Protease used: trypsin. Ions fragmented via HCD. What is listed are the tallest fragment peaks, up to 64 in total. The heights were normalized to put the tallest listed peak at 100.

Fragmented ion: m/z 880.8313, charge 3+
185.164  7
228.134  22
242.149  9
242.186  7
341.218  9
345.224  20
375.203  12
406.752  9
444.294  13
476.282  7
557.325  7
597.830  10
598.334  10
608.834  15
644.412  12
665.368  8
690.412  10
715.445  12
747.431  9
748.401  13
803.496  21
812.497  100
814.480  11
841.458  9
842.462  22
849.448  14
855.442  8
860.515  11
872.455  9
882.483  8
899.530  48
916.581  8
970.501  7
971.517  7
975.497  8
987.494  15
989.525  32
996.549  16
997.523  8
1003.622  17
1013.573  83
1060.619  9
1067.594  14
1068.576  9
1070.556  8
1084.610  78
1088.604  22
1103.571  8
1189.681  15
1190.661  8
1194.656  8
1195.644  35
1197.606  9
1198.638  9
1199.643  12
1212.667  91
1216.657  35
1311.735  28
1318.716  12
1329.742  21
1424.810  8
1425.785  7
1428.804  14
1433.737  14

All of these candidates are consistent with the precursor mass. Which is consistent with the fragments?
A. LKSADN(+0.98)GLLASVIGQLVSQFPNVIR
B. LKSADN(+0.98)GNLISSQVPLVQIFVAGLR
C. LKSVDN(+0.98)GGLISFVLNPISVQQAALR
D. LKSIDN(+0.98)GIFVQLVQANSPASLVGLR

D.

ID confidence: 99%
Annotated peaks: 345.224: y3 | 444.294: y4 | 644.412: y6 | 715.445: y7 | 812.497: y8 | 406.752: y8^2+ | 899.530: y9 | 1013.573: y10 | 1084.610: y11 | 1212.667: y12 | 1311.735: y13 | 1424.810: y14 | 242.186: b2 | 557.325: b5 | 842.462: b8 | 989.525: b9 | 1088.604: b10 | 1216.657: b11 | 608.834: b11^2+ | 1329.742: b12 | 665.368: b12^2+ | 1428.804: b13 | 996.549: y10-NH3 | 1067.594: y11-NH3 | 1194.656: y12-H2O | 1195.644: y12-NH3 | 597.830: y12-H2O^2+ | 971.517: b9-H2O | 1198.638: b11-H2O | 228.134: internal VQ | 242.149: internal QL | 341.218: internal VQL | 375.203: internal FVQ | 598.334: y12-H2O^2+ isotope | 1199.643: b11-H2O isotope